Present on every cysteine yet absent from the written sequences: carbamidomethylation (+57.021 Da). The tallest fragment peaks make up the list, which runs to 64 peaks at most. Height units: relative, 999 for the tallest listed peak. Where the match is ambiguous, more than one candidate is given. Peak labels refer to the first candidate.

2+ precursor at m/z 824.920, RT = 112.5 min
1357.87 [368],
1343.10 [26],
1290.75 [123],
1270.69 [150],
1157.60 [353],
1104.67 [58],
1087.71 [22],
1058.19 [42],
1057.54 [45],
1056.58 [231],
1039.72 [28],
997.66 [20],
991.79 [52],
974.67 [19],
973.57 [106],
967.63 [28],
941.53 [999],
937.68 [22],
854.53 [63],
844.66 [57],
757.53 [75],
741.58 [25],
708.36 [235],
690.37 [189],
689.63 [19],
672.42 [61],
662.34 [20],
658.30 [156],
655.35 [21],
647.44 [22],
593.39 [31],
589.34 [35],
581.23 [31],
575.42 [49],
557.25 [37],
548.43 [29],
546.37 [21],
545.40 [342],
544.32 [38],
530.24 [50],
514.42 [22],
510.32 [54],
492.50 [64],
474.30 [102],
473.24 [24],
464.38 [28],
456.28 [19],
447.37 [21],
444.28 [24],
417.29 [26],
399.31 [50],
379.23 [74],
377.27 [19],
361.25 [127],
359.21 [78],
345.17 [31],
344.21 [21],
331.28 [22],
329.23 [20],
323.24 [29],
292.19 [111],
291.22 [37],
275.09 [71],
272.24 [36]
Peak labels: y2 at 272.24 | b2-NH3 at 275.09 | b2 at 292.19 | y3 at 359.21 | b3-H2O at 361.25 | b3 at 379.23 | a4 at 464.38 | b4-H2O at 474.30 | y5 at 545.40 | y5 isotope at 546.37 | b5-H2O at 575.42 | b5 at 593.39 | y6 at 658.30 | b6-H2O at 690.37 | b6 at 708.36 | y7 at 757.53 | y8 at 844.66 | y9 at 941.53 | b9-H2O at 973.57 | b9-H2O isotope at 974.67 | y10 at 1056.58 | y10 isotope at 1057.54 | b10-NH3 at 1087.71 | b10 at 1104.67 | y11 at 1157.60 | y12 at 1270.69 | b12 at 1290.75 | y13 at 1357.87
Assignment: YQSLTDPSVLGESPR
Match probability: 99%
Formula: C71H113N19O26 | Stretches of unproven order: Y1-Q2, G11-E12, P14-R15

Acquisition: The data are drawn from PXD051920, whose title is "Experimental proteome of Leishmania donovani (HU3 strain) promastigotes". Species: Leishmania donovani. Deep proteome profiling of Leishmania donovani HU3 promastigotes used for proteogenomic re-annotation of the genome, including new protein-coding genes, N-terminal extensions and post-translational modifications. A single cultured sample was digested by different procedures (S-Trap or in-gel, trypsin or chymotrypsin) and analysed by LC-MS/MS; there are no experimental groups. Recorded for this sample: strain: HU3; material: promastigote cells; time: mid-logarithmic growth phase; medium: RPMI with 10% fetal bovine serum and hemin. The sample was digested using trypsin. Measurements were performed with LTQ Orbitrap Velos as the instrument. The fragment scans are low resolution (about ±0.5 m/z).